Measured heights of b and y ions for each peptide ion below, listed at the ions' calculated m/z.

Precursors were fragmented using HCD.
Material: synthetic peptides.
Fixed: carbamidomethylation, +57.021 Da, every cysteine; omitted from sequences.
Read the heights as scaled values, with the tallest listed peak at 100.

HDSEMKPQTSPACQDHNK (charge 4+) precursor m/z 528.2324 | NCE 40
147.113,8.7 (y1)
253.093,100.0 (b2)
261.156,25.1 (y2)
340.125,17.1 (b3)
398.215,42.0 (y3)
469.168,51.7 (b4)
477.211,25.7 (b8++)
485.214,25.6 (y8++)
513.242,26.4 (y4)
571.251,58.9 (b10++)
600.208,44.3 (b5)
641.300,30.1 (y5)
655.296,17.4 (b12++)
801.331,30.3 (y6)
969.421,30.2 (y8)

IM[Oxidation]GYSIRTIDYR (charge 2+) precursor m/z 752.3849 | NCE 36
175.119,9.5 (y1)
261.127,1.4 (b2)
318.148,0.5 (b3)
338.182,100.0 (y2)
419.218,0.4 (b7++)
453.209,1.5 (y3)
468.767,0.3 (y7++)
566.293,0.6 (y4)
622.325,0.5 (y10++)
667.341,2.4 (y5)
1166.587,5.0 (b10)

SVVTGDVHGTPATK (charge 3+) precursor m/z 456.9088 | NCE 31
147.113,19.3 (y1)
187.108,65.7 (b2)
248.160,21.1 (y2)
286.176,4.6 (b3)
319.198,3.3 (y3)
356.193,36.0 (y7++)
387.224,1.1 (b4)
405.727,26.1 (y8++)
416.250,35.5 (y4)
444.245,4.6 (b5)
463.241,7.9 (y9++)
491.751,36.5 (y10++)
517.298,6.4 (y5)
542.275,100.0 (y11++)
559.272,0.6 (b6)
561.283,0.4 (b12++)
574.320,47.8 (y6)
591.809,65.8 (y12++)
711.378,37.7 (y7)
810.447,7.7 (y8)
925.474,3.2 (y9)
982.495,16.6 (y10)
1083.543,5.5 (y11)

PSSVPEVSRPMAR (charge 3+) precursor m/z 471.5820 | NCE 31
175.119,5.6 (y1)
185.092,7.0 (b2)
272.124,4.7 (b3)
359.195,1.0 (y6++)
371.193,1.4 (b4)
408.729,6.6 (y7++)
473.250,1.4 (y8++)
474.249,4.0 (y4)
521.777,58.0 (y9++)
571.311,8.9 (y10++)
614.827,46.7 (y11++)
619.814,0.4 (b12++)
658.343,100.0 (y12++)
1042.546,2.1 (y9)

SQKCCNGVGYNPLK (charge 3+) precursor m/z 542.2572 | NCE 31
147.113,10.7 (y1)
216.098,15.3 (b2)
252.615,0.7 (b4++)
260.197,2.4 (y2)
332.631,1.2 (b5++)
344.193,1.0 (b3)
357.250,29.4 (y3)
389.652,1.3 (b6++)
395.727,1.2 (y7++)
418.163,7.7 (b7++)
467.697,0.8 (b8++)
471.293,9.2 (y4)
504.223,2.8 (b4)
634.356,7.2 (y5)
641.289,1.5 (y11++)
664.254,2.4 (b5)
691.377,100.0 (y6)
705.337,18.3 (y12++)
769.366,1.0 (y13++)
778.297,1.3 (b6)
790.446,9.4 (y7)
835.319,9.0 (b7)
847.467,10.5 (y8)
961.510,1.8 (y9)
1121.541,1.4 (y10)
1281.571,0.8 (y11)

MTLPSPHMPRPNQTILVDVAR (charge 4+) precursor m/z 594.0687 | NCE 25
175.119,2.0 (y1)
233.095,20.0 (b2)
336.706,2.7 (y6++)
345.224,5.3 (y3)
346.180,2.3 (b3)
382.692,1.8 (b7++)
460.251,14.1 (y4)
530.262,9.0 (b14+++)
530.264,9.0 (b5)
559.320,12.4 (y5)
582.986,3.1 (y15+++)
615.337,18.1 (y16+++)
644.348,3.7 (y17+++)
672.404,15.9 (y6)
676.698,100.0 (y18+++)
710.040,3.9 (b19+++)
714.393,76.6 (y19+++)
739.926,17.2 (y13++)
748.076,51.6 (y20+++)
785.488,4.8 (y7)
794.890,10.6 (b14++)
805.446,4.6 (y14++)
851.432,10.1 (b15++)
873.975,2.3 (y15++)
907.974,5.8 (b16++)
922.502,3.6 (y16++)
966.018,2.9 (y17++)
1014.544,9.0 (y18++)
1478.844,1.8 (y13)

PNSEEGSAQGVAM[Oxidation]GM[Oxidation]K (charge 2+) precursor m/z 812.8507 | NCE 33
147.113,9.4 (y1)
212.103,100.0 (b2)
294.148,6.2 (y2)
299.135,49.4 (b3)
351.170,29.2 (y3)
428.178,37.1 (b4)
498.205,21.2 (y4)
557.220,28.9 (b5)
569.242,45.6 (y5)
614.242,6.1 (b6)
668.311,5.7 (y6)
701.274,6.9 (b7)
707.303,1.7 (y14++)
725.332,35.2 (y7)
853.391,14.6 (y8)
900.369,9.8 (b9)
924.428,18.2 (y9)
957.391,4.7 (b10)
1011.460,14.4 (y10)
1056.459,7.2 (b11)
1068.481,33.6 (y11)
1127.496,4.0 (b12)
1197.524,20.0 (y12)
1326.566,4.8 (y13)
1413.599,14.0 (y14)
1527.641,4.6 (y15)

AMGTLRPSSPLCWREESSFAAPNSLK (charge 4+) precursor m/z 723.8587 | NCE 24
147.113,5.5 (y1)
203.085,12.2 (b2)
279.666,5.2 (y5++)
315.184,4.1 (y6++)
499.758,3.2 (b10++)
558.325,24.2 (y5)
629.362,10.0 (y6)
664.660,5.6 (y17+++)
700.399,15.4 (y7)
718.362,17.2 (y13++)
807.406,4.8 (b14++)
811.388,6.1 (b22+++)
811.402,6.1 (y14++)
844.760,5.3 (y22+++)
878.443,6.3 (y23+++)
891.417,21.6 (y15++)
897.450,100.0 (y24+++)
901.456,8.1 (b9)
936.448,3.8 (b16++)
941.130,7.0 (y25+++)
1023.480,9.5 (b18++)
1097.014,9.1 (b19++)
1132.533,6.2 (b20++)